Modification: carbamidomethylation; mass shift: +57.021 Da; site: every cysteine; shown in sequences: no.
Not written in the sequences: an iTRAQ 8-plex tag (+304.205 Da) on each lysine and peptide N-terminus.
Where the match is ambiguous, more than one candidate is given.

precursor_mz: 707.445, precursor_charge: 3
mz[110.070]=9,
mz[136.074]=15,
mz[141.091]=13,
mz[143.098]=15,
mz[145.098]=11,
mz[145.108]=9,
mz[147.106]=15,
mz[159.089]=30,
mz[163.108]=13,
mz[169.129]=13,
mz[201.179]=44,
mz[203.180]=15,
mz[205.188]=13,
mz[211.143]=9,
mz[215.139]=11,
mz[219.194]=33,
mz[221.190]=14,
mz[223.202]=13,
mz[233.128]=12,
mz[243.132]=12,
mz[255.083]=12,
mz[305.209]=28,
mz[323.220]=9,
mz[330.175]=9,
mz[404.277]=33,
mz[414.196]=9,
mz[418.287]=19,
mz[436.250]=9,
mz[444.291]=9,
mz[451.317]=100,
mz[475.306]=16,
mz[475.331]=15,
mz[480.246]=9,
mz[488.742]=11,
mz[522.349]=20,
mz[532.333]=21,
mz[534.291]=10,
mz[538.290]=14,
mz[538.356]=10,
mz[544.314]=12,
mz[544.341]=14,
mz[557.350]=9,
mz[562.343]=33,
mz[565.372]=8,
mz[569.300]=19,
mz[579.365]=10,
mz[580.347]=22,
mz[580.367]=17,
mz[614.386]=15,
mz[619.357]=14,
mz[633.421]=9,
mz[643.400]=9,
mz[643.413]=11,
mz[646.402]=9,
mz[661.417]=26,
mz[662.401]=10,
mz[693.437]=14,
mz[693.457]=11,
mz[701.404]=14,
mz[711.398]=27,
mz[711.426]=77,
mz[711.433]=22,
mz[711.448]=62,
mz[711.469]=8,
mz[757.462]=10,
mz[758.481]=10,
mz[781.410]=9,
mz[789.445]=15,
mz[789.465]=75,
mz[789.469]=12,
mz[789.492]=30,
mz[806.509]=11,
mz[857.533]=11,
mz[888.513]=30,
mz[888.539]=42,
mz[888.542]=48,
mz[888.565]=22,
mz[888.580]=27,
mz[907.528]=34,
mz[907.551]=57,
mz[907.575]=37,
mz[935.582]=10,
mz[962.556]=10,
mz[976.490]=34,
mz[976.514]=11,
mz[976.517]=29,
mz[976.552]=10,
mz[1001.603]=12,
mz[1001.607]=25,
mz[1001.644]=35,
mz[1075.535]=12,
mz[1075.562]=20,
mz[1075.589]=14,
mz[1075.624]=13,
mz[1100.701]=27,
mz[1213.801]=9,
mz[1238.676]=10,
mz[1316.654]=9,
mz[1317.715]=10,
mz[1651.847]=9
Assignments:
136.074 → imm Y
404.277 → b1+
451.317 → y1+
544.341 → b3-H2O+
562.343 → b3+
614.386 → y2+
633.421 → a4+
643.413 → b4-H2O+
661.417 → b4+
711.433 → y3+
789.469 → b5+
888.542 → b6+
907.551 → y5+
1001.644 → b7+
1100.701 → b8+
1213.801 → b9+
Candidate peptides:
- VASVQVIVIPVPYK | 99%
Monoisotopic mass: 2119.3230 Da
Explained intensity: 24%

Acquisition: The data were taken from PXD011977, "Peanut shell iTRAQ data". The analysed material came from Arachis hypogaea. The sample: run type: fraction series; material: shell; extract: high-pH reversed-phase peptide fraction; itraq channels: mixed treatment conditions. For digestion, trypsin was used. Spectra were acquired on TripleTOF 5600.